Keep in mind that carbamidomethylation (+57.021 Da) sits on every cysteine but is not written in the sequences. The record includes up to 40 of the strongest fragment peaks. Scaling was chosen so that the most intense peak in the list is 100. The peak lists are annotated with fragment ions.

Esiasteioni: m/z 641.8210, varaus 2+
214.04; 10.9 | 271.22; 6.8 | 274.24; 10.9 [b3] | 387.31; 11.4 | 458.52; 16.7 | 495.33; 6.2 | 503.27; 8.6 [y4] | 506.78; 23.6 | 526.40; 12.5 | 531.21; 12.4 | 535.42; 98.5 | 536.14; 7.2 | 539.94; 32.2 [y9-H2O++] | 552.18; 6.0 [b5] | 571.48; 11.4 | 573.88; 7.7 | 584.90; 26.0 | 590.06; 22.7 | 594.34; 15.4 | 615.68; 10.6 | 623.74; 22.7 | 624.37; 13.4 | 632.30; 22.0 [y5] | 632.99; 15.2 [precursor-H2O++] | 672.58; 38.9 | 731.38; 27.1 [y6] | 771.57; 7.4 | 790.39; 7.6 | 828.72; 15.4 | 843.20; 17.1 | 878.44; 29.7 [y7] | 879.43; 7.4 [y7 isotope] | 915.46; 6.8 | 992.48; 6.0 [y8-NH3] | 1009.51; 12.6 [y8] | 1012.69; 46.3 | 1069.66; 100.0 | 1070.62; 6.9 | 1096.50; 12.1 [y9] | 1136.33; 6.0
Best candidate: VSSMFVEDLQK (0.99)
Modifications: none
Chemical formula: C56H91N13O19S
Theoretical neutral mass: 1281.6275 Da
Mass error: -0.0 ppm
Matched intensity: 24%
Bond coverage: 6 of 10
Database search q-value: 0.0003

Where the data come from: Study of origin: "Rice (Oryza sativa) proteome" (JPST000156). The material is from Oryza sativa. Conditions of this sample: material: undifferentiated cultured cells; extract: tryptic digest. Enzymatic digestion was performed using trypsin. Data were collected on LTQ Orbitrap. MS2 resolution: low (0.5 m/z tolerance).